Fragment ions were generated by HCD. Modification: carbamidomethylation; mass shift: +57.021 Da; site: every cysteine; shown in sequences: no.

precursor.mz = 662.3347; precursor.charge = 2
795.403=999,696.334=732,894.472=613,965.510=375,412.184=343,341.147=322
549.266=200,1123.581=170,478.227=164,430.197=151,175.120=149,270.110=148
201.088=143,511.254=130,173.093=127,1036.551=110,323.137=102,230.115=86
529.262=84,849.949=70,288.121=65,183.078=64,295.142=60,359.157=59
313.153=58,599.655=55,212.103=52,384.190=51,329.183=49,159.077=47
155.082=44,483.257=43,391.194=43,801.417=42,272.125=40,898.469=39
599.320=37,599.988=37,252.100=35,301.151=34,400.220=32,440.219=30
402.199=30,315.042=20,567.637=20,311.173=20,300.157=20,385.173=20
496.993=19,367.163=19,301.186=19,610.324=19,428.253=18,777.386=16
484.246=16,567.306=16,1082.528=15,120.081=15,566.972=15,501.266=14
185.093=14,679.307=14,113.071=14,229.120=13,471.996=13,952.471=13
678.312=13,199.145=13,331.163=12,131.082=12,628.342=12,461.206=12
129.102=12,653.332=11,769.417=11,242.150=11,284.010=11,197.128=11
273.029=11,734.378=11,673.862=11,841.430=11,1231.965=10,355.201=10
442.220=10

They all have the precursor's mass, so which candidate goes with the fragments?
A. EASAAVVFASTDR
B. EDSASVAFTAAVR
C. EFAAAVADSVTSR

A, which is EASAAVVFASTDR. Per candidate, the matched b and y ions number 16 for A, 1 for B and 1 for C.

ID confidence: 0.99
Fragment annotation:
- 120.08: Imm-F
- 131.08: int AS-CO
- 159.08: int AS
- 173.09: a2
- 175.12: y1
- 183.08: b2-H2O
- 199.15: int VV
- 201.09: b2
- 212.10: int ASA-H2O
- 230.12: int ASA
- 242.15: int AAV
- 270.11: b3-H2O
- 288.12: b3
- 301.15: int ASAA
- 329.18: int SAAV
- 331.16: a4
- 341.15: b4-H2O
- 359.16: b4
- 391.19: y3
- 402.20: a5
- 412.18: b5-H2O
- 430.20: b5
- 461.21: y4-NH3
- 478.23: y4
- 483.26: y9++
- 501.27: a6
- 511.25: b6-H2O
- 529.26: b6
- 549.27: y5
- 610.32: b7-H2O
- 653.33: precursor-H2O++
- 679.31: y6-NH3
- 696.33: y6
- 777.39: y7-H2O
- 795.40: y7
- 894.47: y8
- 965.51: y9
- 1036.55: y10
- 1123.58: y11